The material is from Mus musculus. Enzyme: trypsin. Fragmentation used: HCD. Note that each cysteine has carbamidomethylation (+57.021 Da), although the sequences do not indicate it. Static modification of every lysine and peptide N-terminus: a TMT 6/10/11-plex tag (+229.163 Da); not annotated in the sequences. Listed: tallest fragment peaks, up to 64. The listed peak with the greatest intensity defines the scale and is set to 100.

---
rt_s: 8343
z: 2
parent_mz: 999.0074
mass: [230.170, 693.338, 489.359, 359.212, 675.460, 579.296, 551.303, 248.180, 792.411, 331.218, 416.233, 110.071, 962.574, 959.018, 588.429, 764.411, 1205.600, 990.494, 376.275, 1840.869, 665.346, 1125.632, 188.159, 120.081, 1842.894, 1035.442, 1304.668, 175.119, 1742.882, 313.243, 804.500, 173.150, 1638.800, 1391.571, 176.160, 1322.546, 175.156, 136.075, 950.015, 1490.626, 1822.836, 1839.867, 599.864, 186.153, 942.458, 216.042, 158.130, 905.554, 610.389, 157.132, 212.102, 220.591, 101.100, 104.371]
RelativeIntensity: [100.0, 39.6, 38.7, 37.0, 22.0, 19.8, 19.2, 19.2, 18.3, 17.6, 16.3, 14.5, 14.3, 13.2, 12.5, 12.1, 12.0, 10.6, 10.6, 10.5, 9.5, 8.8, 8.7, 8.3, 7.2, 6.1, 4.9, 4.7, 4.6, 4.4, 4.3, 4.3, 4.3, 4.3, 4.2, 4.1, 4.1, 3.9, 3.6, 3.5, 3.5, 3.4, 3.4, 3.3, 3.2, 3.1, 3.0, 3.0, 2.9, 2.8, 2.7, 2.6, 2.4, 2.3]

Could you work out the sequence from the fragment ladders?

Converting the precursor at m/z 999.0074 (2+) to neutral mass gives 1996.000 Da.

Reading from the C-terminal end, the y series starts at water plus a proton (19.018):
y2 489.359: +470.341 = possibly K(+229.16) + L/I (order not shown)
y3 588.429: +99.070 = V
y4 675.460: +87.031 = S
y5 804.500: +129.040 = E
y6 905.554: +101.054 = T
y7 962.574: +57.020 = G
y8 1205.600: +243.026 = Y(+79.97)
y9 1304.668: +99.068 = V
y? 1638.800: +334.132 = an unassigned stretch
What remains between the final y ion and the whole peptide (MH+)? 358.21 = E with the terminal +229.16

b series, read from the N-terminus, starting from a proton (1.007):
b1 359.212: +358.205 = E with the terminal +229.16
b2 416.233: +57.021 = G
b3 579.296: +163.063 = Y
b4 693.338: +114.042 = N
b5 792.411: +99.073 = V
b6 1035.442: +243.031 = Y(+79.97)
b? 1322.546: +287.104 = an unassigned stretch

These singly charged ions give only part of the sequence: EGYNVY(ph)GTESV{470.341}.

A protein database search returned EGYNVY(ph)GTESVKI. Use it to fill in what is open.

- K(tmt)I: calculated 470.342, observed 470.341
The peptide's calculated mass is 1995.996 Da.

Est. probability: 99%
Fragment assignments: imm(Y) = 136.075 | imm(Y(ph)) = 216.042 | tag ion = 230.170 | a1 = 331.218 | b1 = 359.212 | b2 = 416.233 | y2 = 489.359 | a3 = 551.303 | b3 = 579.296 | y3 = 588.429 | a4 = 665.346 | y4 = 675.460 | b4 = 693.338 | a5 = 764.411 | b5 = 792.411 | y5 = 804.500 | y6 = 905.554 | prec-H3PO4^2+ = 950.015 | y7 = 962.574 | prec-NH3^2+ = 990.494 | b6 = 1035.442 | y8 = 1205.600 | y9 = 1304.668 | b9 = 1322.546 | b10-H2O = 1391.571 | b11-H2O = 1490.626 | y12 = 1638.800